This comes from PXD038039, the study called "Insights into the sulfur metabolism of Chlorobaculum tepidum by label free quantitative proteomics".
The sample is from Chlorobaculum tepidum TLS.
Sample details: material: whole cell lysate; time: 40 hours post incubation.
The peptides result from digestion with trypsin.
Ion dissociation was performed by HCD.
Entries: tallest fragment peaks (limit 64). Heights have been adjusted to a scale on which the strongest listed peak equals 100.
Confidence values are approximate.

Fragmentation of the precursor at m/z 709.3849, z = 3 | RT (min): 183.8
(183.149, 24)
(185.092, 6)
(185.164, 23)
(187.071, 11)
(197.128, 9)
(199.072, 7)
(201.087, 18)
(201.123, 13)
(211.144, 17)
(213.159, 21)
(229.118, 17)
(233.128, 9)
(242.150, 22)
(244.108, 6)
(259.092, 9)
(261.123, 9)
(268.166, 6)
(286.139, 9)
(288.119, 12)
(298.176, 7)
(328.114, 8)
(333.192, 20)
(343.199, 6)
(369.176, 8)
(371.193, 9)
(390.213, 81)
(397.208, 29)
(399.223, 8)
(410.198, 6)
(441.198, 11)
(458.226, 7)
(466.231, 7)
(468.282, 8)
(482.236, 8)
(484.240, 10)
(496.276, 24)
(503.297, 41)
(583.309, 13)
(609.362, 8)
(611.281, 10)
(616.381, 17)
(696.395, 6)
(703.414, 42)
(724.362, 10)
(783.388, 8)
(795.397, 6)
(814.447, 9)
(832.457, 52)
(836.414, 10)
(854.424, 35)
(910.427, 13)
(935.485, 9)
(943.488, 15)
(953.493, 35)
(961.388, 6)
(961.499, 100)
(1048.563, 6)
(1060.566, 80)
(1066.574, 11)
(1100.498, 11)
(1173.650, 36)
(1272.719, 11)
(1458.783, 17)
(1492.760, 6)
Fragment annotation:
m/z 333.192: y2 +WK
m/z 390.213: y3 +G
m/z 503.297: y4 +I
m/z 616.381: y5 +L
m/z 703.414: y6 +S
m/z 832.457: y7 +E
m/z 961.499: y8 +E
m/z 1060.566: y9 +V
m/z 1173.650: y10 +L
m/z 1272.719: y11 +V
m/z 1458.783: y13 +GE
m/z 242.150: b3 +GLA
m/z 371.193: b4 +E
m/z 458.226: b5 +S
m/z 854.424: b9
m/z 953.493: b10 +V
m/z 1066.574: b11 +L
m/z 814.447: y7-H2O
m/z 943.488: y8-H2O
m/z 836.414: b9-H2O
m/z 935.485: b10-H2O
m/z 1048.563: b11-H2O
m/z 1492.760: b15-H2O
m/z 343.199: a4
m/z 183.149: internal PI-CO
m/z 185.092: internal SP
m/z 185.164: internal VL-CO
m/z 187.071: internal GE
m/z 201.087: internal AE
m/z 201.123: internal SL
m/z 211.144: internal PI
m/z 213.159: internal VL
m/z 229.118: internal EV
m/z 244.108: internal GW
m/z 259.092: internal EE
m/z 268.166: internal PIG
m/z 286.139: internal GEV
m/z 288.119: internal AES
m/z 298.176: internal SPI
m/z 397.208: internal PIGE
m/z 399.223: internal IGEV
m/z 496.276: internal PIGEV
m/z 609.362: internal PIGEVL
Candidate sequences:
  GLAESPIGEVLVEESLIGWK - 0.99
Modified residues: none
Formula: C97H156N22O31
Matched intensity: 84%
Cleavages seen: 14 of 19
Source protein: Carbamoyl-phosphate synthase, medium subunit (carB1, Q8KBW0)
Order taken from the database: G1-A3, P6-I7, G8-E9, W19-K20